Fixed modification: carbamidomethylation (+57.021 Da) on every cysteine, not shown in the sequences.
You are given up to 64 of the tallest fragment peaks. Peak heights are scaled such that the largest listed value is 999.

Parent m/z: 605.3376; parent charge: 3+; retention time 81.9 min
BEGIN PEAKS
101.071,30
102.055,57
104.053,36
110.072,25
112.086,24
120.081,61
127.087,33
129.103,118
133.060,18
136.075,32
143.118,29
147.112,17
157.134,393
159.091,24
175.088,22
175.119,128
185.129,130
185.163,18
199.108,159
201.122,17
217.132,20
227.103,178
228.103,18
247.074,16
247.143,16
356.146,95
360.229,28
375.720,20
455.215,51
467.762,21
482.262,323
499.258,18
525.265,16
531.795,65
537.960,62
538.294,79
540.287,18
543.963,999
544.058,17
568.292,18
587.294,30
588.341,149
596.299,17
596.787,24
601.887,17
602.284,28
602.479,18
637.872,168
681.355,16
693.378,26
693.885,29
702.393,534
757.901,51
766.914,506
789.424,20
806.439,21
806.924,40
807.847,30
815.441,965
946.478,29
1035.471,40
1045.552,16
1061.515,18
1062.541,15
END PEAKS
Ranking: {"ALPEEVIQQTFNLRR": "firm"}
Mods: none; Chemical formula: C80H132N24O24; Calculated mass: 1812.9846 Da; Mass error: +3.5 ppm; Explained intensity: 77%; Bonds covered: 8 of 14; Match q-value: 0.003; Measured neutral mass: 1812.991 Da; Termini: one end was not made by the enzyme; Order not fixed by the main ion series: A1-L2, Q9-R14
Peak identities: [(101.071, "Q immonium"), (102.055, "E immonium"), (112.086, "R-NH3 immonium"), (120.081, "F immonium"), (157.134, "a2"), (175.119, "y1"), (185.129, "b2"), (199.108, "internal PE-CO"), (227.103, "internal PE"), (356.146, "internal PEE"), (455.215, "internal PEEV"), (467.762, "y7++"), (531.795, "y8++"), (543.963, "y13+++"), (588.341, "y9++"), (637.872, "y10++"), (693.885, "y11-NH3++"), (702.393, "y11++"), (766.914, "y12++"), (806.439, "y13-H2O++"), (806.924, "y13-NH3++"), (815.441, "y13++"), (1045.552, "y8-NH3")]

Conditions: Recorded for this sample: material: tempeh; extract: SDS lysate, S-Trap tryptic peptides. For digestion, trypsin was used. Acquisition: HCD on Orbitrap Exploris 480.